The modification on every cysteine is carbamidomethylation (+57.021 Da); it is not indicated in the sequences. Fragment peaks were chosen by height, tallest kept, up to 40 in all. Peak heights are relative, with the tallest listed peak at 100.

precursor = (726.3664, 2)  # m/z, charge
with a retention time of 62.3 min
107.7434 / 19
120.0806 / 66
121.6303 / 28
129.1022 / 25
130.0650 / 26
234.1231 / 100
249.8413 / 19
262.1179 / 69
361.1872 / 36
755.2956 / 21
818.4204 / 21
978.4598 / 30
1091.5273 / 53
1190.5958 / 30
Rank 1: NFVLCAETLADAK (probable)
PTMs: only the fixed ones; Monoisotopic mass: 1450.7126 Da; Mass error: +3.9 ppm; Bond coverage: 4 of 12; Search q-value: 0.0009; Protein: alpha,alpha-trehalose-phosphate synthase (UDP-forming) (ASPBRDRAFT_36148, A0A1L9UZJ7); Species: Aspergillus brasiliensis; Neutral mass: 1450.718 Da; Residues whose order the peaks leave open: N1-F2, A6-K13
Assignments:
107.7434 / 19 "n/a"
120.0806 / 66 "imm(F)"
121.6303 / 28 "n/a"
129.1022 / 25 "y1-H2O"
130.0650 / 26 "n/a"
234.1231 / 100 "a2"
249.8413 / 19 "n/a"
262.1179 / 69 "b2"
361.1872 / 36 "b3"
755.2956 / 21 "n/a"
818.4204 / 21 "y8"
978.4598 / 30 "y9"
1091.5273 / 53 "y10"
1190.5958 / 30 "y11"

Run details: Derived from Aspergillus brasiliensis CBS 101740. The sample: strain: CBS 101740; material: conidia; treatment: untreated control; dose: 0 J/cm2. Proteolysis was carried out with trypsin. The data come from Q Exactive HF.